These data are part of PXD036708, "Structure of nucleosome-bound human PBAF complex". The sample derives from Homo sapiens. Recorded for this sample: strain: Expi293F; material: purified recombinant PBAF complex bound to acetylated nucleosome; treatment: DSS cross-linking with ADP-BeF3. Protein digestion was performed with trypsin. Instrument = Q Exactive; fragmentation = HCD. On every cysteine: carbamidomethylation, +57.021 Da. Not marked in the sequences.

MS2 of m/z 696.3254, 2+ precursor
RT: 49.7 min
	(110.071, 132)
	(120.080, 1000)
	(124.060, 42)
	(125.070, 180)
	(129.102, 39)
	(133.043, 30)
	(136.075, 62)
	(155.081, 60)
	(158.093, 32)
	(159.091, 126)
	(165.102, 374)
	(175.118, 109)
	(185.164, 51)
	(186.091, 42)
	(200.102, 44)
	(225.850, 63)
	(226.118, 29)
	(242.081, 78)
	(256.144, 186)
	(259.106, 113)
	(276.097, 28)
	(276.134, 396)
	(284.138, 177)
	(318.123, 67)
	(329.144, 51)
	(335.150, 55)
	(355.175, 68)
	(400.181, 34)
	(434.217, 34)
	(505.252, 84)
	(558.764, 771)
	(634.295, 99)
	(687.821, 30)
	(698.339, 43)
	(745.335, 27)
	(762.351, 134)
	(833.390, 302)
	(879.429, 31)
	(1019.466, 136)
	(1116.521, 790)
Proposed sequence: FQPWAQEAVCR - confident
Mods: only the fixed ones
Calculated mass: 1390.6452 Da
Mass error: -6.4 ppm
Intensity explained: 79%
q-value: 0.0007
Source protein: SWI/SNF-related matrix-associated actin-dependent regulator of chromatin subfamily D member 1 (SMARCD1, Q96GM5)
Residues: 483-493
Taxon: Homo sapiens
Cleavage: one end was not made by the enzyme
Order not shown by the fragments: F1-Q2
Assignments: 120.080: imm(F); 133.043: imm(C(cam)); 158.093: y1-NH3+; 159.091: imm(W); 175.118: y1+; 200.102: internal-AQ; 226.118: internal-QP; 256.144: internal-PW-CO; 259.106: b2-NH3+; 276.134: b2+; 284.138: internal-PW; 318.123: y2-NH3+; 329.144: internal-AQE; 335.150: y2+; 355.175: b3-H2O+; 400.181: internal-AQEA; 434.217: y3+; 505.252: y4+; 558.764: y9++; 634.295: y5+; 762.351: y6+; 833.390: y7+; 1019.466: y8+; 1116.521: y9+